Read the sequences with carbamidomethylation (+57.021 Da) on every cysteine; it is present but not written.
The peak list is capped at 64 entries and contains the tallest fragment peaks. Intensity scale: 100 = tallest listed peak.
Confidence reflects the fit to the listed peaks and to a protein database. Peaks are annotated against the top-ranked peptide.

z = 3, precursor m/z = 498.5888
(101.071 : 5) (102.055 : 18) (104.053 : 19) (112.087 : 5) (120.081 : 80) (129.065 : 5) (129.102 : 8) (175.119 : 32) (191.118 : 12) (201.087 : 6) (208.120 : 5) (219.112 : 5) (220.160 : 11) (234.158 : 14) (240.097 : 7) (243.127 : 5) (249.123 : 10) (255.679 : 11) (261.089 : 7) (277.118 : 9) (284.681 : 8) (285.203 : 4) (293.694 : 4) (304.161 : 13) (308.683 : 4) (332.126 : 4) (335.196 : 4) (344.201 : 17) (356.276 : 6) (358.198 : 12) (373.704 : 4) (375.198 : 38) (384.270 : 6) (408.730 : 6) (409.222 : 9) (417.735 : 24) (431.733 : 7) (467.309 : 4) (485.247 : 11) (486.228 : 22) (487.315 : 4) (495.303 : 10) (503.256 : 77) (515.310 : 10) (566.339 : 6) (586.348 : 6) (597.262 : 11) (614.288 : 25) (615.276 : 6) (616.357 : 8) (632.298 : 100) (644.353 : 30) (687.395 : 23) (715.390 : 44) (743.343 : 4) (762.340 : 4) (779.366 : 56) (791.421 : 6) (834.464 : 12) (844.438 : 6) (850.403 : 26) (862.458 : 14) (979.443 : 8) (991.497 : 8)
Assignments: 101.071 immonium Q, 102.055 immonium E, 104.053 immonium M, 112.087 immonium R-NH3, 120.081 immonium F, 175.119 y1, 191.118 int AF-CO, 201.087 int EA, 219.112 int AF, 243.127 y4-H2O^2, 249.123 int FE-CO, 261.089 int ME, 277.118 int FE, 285.203 b2, 304.161 y2, 332.126 int MEA, 356.276 a3, 358.198 b6^2, 375.198 y3, 384.270 b3, 431.733 b7^2, 485.247 y4-H2O, 486.228 y4-NH3, 487.315 a4, 503.256 y4, 515.310 b4, 614.288 y5-H2O, 615.276 y5-NH3, 616.357 a5, 632.298 y5, 644.353 b5, 687.395 a6, 715.390 b6, 762.340 y6-NH3, 779.366 y6, 834.464 a7, 850.403 y7, 862.458 b7, 979.443 y8, 991.497 b8
ID: RKVMEAFEQAER 0.99
Mods: none
Formula: C63H104N20O20S
Calculated monoisotopic mass: 1492.7456 Da
Precursor mass error: -0.7 ppm
Explained intensity: 80%
Bonds covered: 10 of 11
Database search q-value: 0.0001
Source protein: 2-oxoisovalerate dehydrogenase subunit alpha, mitochondrial (BCKDHA, P12694)
Protein positions: 388-399
Taxon: Homo sapiens
Precursor neutral mass: 1492.745 Da
Stretches of unproven order: R1-K2

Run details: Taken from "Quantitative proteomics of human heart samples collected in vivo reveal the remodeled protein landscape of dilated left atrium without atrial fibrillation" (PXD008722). The sample analysed here came from Homo sapiens. The sample: material: right atrium biopsy; clinical group: mitral valve regurgitation; fraction: 3. Proteolytic enzyme: trypsin. Fragmentation: HCD; instrument: Q Exactive.